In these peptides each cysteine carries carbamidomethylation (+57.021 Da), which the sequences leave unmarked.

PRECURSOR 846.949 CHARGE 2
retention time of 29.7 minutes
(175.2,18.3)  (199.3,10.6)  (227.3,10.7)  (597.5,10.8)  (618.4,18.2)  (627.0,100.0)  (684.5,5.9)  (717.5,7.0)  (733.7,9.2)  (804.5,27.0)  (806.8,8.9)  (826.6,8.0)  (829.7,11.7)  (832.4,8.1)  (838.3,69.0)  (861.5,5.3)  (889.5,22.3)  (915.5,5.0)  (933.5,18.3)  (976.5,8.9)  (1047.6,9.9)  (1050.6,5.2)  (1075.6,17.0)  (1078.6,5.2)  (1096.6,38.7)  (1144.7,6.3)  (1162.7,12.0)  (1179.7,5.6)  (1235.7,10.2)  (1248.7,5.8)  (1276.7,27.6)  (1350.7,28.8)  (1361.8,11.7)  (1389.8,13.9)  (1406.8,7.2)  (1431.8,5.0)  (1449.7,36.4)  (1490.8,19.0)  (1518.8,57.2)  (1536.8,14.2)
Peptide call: LIVDRYESVSNLER, probability 99%
PTMs: none | Molecular formula: C73H121N21O25 | Theoretical neutral mass: 1691.8842 Da | Share of listed intensity explained: 88% | Backbone bonds with an ion: 12 of 13 | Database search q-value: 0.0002 | Precursor neutral mass: 1691.883 Da | Order not fixed by the main ion series: none
Annotated peaks:
175.2 → y1
199.3 → a2
227.3 → b2
597.5 → b5
618.4 → y5
627.0 → y10^2+
684.5 → y11^2+
717.5 → y6
804.5 → y7
838.3 → p-18^2+
861.5 → a7
889.5 → b7
915.5 → y8-18
933.5 → y8
976.5 → b8
1047.6 → a9
1075.6 → b9
1078.6 → y9-18
1096.6 → y9
1144.7 → b10-18
1162.7 → b10
1235.7 → y10-17
1248.7 → a11
1276.7 → b11
1350.7 → y11-17
1361.8 → a12
1389.8 → b12
1449.7 → y12-17
1490.8 → a13
1518.8 → b13

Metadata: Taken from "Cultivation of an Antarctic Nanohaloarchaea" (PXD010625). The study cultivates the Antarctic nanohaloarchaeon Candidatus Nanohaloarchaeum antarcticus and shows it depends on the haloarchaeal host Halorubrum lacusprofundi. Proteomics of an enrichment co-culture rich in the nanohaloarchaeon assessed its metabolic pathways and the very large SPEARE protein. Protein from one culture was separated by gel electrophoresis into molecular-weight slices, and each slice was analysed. Experimental condition: run type: fraction series; organism: Candidatus Nanohaloarchaeum antarcticus with Halorubrum lacusprofundi (enrichment co-culture); material: cells (whole cell protein extract); extract: SDS-PAGE gel slice, in-gel trypsin digest; fraction: gel slice below 52 kDa. The proteins underwent trypsin digestion. The instrument in this experiment was Orbitrap Fusion Lumos. MS2 resolution: low (0.5 m/z tolerance).